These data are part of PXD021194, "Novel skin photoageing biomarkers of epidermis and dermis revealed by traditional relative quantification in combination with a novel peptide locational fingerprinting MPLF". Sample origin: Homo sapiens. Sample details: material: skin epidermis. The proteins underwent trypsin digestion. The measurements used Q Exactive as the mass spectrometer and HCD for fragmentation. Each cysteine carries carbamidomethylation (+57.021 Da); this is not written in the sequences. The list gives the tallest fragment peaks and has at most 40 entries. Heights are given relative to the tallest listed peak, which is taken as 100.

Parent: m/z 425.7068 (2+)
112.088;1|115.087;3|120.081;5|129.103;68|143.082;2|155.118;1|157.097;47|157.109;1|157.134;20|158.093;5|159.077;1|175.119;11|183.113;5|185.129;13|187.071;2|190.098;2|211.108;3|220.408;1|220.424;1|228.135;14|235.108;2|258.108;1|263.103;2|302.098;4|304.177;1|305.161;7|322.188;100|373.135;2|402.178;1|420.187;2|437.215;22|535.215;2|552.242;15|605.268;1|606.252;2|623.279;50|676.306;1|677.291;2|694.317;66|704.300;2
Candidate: [+43.0058]-LAADDFR, probability 85%
Monoisotopic mass: 849.3981 Da
Mass error: +1.1 ppm
Intensity explained: 90%
Backbone bonds with an ion: 6 of 6
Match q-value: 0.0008
Measured neutral mass: 849.399 Da
Assigned peaks: 175.12 = y1, 322.19 = y2, 437.22 = y3, 552.24 = y4, 623.28 = y5, 694.32 = y6, 157.10 = b1, 228.14 = b2, 157.11 = y1-H2O, 158.09 = y1-NH3, 304.18 = y2-H2O, 305.16 = y2-NH3, 420.19 = y3-NH3, 535.22 = y4-NH3, 605.27 = y5-H2O, 606.25 = y5-NH3, 677.29 = y6-NH3, 129.10 = a1, 115.09 = int AA-CO, 143.08 = int AA, 159.08 = int AD-CO, 187.07 = int AD, 235.11 = int DF-CO, 258.11 = int AAD, 263.10 = int DF, 302.10 = int ADD, 373.14 = int AADD, 112.09 = imm R-NH3, 120.08 = imm F